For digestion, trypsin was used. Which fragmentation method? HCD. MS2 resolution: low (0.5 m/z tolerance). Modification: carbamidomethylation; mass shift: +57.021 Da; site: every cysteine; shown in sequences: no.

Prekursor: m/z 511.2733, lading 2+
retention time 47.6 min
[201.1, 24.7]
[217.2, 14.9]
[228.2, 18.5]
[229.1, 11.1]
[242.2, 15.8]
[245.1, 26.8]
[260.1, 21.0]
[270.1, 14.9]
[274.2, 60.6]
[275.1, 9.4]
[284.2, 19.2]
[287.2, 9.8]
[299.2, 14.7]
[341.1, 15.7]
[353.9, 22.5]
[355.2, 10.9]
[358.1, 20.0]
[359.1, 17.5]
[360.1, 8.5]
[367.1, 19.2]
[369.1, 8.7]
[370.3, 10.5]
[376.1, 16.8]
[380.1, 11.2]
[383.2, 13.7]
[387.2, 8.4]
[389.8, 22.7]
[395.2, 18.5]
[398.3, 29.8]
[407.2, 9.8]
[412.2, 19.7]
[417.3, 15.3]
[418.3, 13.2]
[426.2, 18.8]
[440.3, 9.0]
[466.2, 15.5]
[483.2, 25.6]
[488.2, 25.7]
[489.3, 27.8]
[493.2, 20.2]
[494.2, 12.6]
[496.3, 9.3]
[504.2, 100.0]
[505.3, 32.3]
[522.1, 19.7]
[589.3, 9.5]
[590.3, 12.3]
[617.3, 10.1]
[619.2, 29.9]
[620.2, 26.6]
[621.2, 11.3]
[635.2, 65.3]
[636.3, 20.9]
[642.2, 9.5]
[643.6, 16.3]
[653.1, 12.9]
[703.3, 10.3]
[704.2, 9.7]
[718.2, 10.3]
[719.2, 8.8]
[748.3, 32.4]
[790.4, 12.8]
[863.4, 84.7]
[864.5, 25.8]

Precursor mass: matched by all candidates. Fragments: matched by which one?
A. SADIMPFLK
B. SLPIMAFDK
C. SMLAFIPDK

Final answer: A, SADIMPFLK.

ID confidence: almost certain
Marked peaks:
260.1 → y2
274.2 → b3
387.2 → b4
407.2 → y3
504.2 → y4
505.3 → y4 M+1
635.2 → y5
636.3 → y5 M+1
748.3 → y6
863.4 → y7
864.5 → y7 M+1